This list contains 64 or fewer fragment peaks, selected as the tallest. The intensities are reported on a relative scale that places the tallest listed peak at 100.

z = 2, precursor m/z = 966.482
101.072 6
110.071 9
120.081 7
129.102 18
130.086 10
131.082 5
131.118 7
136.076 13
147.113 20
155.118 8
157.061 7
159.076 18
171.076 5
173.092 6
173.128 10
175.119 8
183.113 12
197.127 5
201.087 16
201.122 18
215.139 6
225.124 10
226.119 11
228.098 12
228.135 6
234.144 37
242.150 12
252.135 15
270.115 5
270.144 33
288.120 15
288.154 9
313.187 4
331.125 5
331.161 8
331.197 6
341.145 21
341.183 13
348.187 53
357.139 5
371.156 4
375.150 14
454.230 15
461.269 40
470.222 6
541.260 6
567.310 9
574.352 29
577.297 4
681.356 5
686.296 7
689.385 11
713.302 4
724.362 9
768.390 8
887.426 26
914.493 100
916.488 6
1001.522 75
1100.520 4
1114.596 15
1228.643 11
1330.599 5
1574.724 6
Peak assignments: 101.072 -> imm Q, 129.102 -> y1-H2O, 130.086 -> y1-NH3, 131.082 -> internal SA-CO, 147.113 -> y1, 159.076 -> internal SA, 173.092 -> internal AE-CO, 173.128 -> a2, 183.113 -> b2-H2O, 201.087 -> internal AE, 201.122 -> b2, 226.119 -> internal PQ, 228.135 -> internal NL, 234.144 -> y2, 270.144 -> b3-H2O, 288.120 -> internal SAE, 288.154 -> b3, 331.125 -> internal TDN, 331.161 -> y3-NH3, 341.145 -> internal PQD, 341.183 -> b4-H2O, 348.187 -> y3, 375.150 -> internal SSAE, 454.230 -> internal PQDL, 461.269 -> y4, 470.222 -> b5-H2O, 567.310 -> internal PQDLI, 574.352 -> y5, 681.356 -> internal PQDLIN, 686.296 -> b7-H2O, 689.385 -> y6, 914.493 -> y8, 1001.522 -> y9, 1114.596 -> y10, 1228.643 -> y11
Leading candidate: LSSAETDNLSPQDLINSK [99%]
Molecular formula: C80H134N22O33
Monoisotopic mass: 1930.9484 Da
Cleavages seen: 12 of 17
Observed mass: 1930.949 Da
Order not fixed by the main ion series: L1-S2, A4-D7, P11-Q12

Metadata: The protease here was trypsin. Which instrument? Q Exactive. Fragment peaks have been charge-reduced to 1+ wherever their charge could be determined.